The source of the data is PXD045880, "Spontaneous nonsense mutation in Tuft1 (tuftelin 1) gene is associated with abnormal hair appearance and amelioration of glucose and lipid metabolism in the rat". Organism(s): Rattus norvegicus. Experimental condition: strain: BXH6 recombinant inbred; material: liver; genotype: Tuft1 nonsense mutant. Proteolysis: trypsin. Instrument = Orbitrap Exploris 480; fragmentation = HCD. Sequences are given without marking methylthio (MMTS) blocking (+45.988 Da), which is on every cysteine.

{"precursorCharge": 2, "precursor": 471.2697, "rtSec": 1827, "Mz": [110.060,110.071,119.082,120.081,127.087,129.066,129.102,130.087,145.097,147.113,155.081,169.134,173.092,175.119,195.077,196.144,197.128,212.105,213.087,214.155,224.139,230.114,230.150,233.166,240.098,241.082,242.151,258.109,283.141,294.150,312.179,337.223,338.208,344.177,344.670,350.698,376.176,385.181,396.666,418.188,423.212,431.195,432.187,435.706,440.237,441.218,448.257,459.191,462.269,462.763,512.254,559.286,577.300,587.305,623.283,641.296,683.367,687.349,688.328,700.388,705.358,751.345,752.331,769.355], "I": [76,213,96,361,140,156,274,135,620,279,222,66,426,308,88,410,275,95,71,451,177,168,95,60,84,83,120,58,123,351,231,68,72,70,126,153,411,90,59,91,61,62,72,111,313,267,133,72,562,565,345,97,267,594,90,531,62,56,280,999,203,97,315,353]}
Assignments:
mz,ion
175.12,y1
312.18,y2
440.24,y3
587.31,y4
700.39,y5
350.70,y5++
242.15,b2
423.21,y3-NH3
683.37,y5-NH3
224.14,b2-H2O
337.22,b3-H2O
338.21,b3-NH3
214.16,a2
462.27,precursor-H2O++
110.07,imm. H
120.08,imm. F
Peptide matches:
#1 QILFQHR (0.99)
Chemical formula: C43H68N14O10 | Calculated mass: 940.5243 Da | Bonds covered: 5 of 6 | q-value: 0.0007 | Measured neutral mass: 940.525 Da | Stretches of unproven order: Q1-I2
Another precursor seems to contribute: ATQEAFM[+15.9949]K/2 at m/z 471.22, with y1 147.11, b2 173.09, y2 294.15, y3 441.22, y4 512.25, y5 641.30, y6 769.36